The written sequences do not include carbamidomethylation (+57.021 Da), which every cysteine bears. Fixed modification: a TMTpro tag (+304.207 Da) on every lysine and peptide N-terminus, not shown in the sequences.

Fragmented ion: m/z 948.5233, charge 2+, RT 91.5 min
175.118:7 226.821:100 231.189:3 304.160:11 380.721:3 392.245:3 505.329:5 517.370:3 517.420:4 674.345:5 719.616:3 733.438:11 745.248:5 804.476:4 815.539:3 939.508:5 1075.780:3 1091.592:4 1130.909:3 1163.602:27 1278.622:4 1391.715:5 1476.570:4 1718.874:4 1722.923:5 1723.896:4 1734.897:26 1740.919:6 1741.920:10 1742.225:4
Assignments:
y1: 175.118
y2: 304.160
b1: 392.245
b2: 505.329
y6: 674.345
b4: 733.438
b5: 804.476
parent-H2O++: 939.508
b8-H2O: 1091.592
y11: 1163.602
y12: 1278.622
y13: 1391.715
First choice: SLLDAASFIGAIEER (firm)
Modified residues: only the fixed ones | Formula: C78[13C]7H139N19[15N]2O27 | Error: -0.2 ppm | Explained intensity: 32% | Cleavages seen: 8 of 14 | Observed mass: 1895.032 Da

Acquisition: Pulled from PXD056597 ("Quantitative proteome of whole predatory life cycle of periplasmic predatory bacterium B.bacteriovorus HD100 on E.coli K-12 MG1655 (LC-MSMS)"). Source species: Bdellovibrio bacteriovorus HD100. Sample details: strain: HD100 and K-12 MG1655; material: cell pellet; genotype: wild type; medium: Ca/HEPES buffer. Digest: trypsin. The data come from Orbitrap Fusion Lumos.